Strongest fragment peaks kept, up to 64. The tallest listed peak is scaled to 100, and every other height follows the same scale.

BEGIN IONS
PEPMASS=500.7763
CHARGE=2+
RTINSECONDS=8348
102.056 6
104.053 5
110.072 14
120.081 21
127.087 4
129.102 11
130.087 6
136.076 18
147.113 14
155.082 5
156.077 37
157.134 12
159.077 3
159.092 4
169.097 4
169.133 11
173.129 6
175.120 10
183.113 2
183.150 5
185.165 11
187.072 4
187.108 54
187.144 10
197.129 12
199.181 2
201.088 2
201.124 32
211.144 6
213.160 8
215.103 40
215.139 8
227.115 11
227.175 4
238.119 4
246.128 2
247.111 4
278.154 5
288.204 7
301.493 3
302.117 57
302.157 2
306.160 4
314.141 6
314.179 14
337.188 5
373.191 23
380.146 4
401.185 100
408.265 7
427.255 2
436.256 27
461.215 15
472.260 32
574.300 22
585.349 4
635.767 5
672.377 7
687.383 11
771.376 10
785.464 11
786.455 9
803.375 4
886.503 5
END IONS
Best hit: DVVILFSAH 0.99
Mass error: -0.9 ppm; Termini: one end was not made by the enzyme; Residues the ladder does not order: D1-V2, F6-S7
What each peak is: Imm-H (110.072), Imm-F (120.081), y1+ (156.077), a2+ (187.108), b2+ (215.103), y2+ (227.115), b4+ (427.255), y4+ (461.215), y5+ (574.300), y6+ (687.383), y7+ (786.455)

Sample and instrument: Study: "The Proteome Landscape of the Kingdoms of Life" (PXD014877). Experimental condition: organism: Gallus gallus; fraction: high-pH fraction 7. The proteins underwent trypsin digestion. For these measurements the instrument was Q Exactive and fragmentation was done by HCD.